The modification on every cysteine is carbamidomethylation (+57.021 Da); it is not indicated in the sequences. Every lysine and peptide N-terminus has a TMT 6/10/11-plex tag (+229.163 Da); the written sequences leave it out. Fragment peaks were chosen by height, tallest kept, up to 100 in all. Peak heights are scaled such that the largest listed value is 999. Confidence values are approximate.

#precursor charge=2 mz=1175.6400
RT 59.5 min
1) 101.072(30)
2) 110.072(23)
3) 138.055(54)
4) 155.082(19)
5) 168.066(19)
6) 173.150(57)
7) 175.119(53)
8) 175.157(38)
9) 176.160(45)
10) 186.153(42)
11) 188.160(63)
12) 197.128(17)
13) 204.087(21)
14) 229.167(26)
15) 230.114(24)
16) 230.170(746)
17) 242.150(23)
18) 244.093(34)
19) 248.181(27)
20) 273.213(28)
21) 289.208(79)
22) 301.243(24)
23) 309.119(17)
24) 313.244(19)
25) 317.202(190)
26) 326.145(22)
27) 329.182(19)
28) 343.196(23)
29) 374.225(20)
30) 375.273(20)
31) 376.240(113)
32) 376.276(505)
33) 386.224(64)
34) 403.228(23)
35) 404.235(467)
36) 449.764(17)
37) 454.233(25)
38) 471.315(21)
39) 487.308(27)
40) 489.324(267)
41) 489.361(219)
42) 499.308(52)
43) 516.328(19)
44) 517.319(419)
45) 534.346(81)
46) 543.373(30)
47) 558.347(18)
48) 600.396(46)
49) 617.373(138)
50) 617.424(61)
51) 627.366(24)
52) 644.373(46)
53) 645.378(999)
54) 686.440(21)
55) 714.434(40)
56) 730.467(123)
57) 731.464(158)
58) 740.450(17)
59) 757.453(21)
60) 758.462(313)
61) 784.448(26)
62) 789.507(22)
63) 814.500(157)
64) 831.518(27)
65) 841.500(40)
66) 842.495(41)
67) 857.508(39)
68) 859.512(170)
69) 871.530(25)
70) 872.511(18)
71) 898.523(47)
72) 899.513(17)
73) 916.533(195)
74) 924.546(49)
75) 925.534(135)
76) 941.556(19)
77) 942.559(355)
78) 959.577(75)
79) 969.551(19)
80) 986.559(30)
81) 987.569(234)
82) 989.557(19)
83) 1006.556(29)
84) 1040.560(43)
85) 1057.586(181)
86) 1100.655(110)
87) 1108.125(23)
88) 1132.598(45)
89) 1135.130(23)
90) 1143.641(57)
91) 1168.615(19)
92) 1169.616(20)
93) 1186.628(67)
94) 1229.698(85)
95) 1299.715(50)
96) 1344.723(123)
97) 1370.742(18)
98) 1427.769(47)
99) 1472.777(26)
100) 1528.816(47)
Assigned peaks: 376.28 y1 +K; 489.36 y2 +L; 617.42 y3 +Q; 731.46 y4 +N; 1006.56 y6 +QM[Oxidation]; 317.20 b1 +S; 404.24 b2 +S; 517.32 b3 +I; 645.38 b4 +Q; 758.46 b5 +I; 859.51 b6 +T; 916.53 b7 +G; 987.57 b8 +A; 1100.66 b9 +L; 1229.70 b10 +E; 1344.72 b11 +D; 1472.78 b12 +Q; 600.40 y3-NH3; 714.43 y4-NH3; 814.50 y5-CH4SO; 942.56 y6-CH4SO; 1057.59 y7-CH4SO; 1186.63 y8-CH4SO; 1299.72 y9-CH4SO; 1370.74 y10-CH4SO; 1427.77 y11-CH4SO; 1528.82 y12-CH4SO; 386.22 b2-H2O; 499.31 b3-H2O; 627.37 b4-H2O; 740.45 b5-H2O; 841.50 b6-H2O; 898.52 b7-H2O; 899.51 b7-NH3; 969.55 b8-H2O; 289.21 a1; 376.24 a2; 489.32 a3; 730.47 a5; 831.52 a6; 959.58 a8; 1143.64 prec-CH4SO(2+); 230.11 TGA internal; 242.15 IQ internal; 244.09 DQ internal; 329.18 SIQ internal; 343.20 QIT internal; 101.07 Imm-Q; 230.17 intact tag
First choice: SSIQITGALEDQM[Oxidation]NQLK
Confidence: very high
PTMs: oxidation on M13
Chemical formula: C94[13C]8H174N24[15N]2O34S
Calculated mass: 2349.2616 Da
Explained intensity: 81%
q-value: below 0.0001
Protein match: Alpha-actinin-2 (Actn2, Q9JI91)
Residues: 663-679
Species: Mus musculus

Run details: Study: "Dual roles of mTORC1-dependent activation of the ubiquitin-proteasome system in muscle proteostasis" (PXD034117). The specimen is from Mus musculus. The sample: material: skeletal muscle. The protein sample was treated with trypsin for digestion. For these measurements the instrument was Q Exactive HF.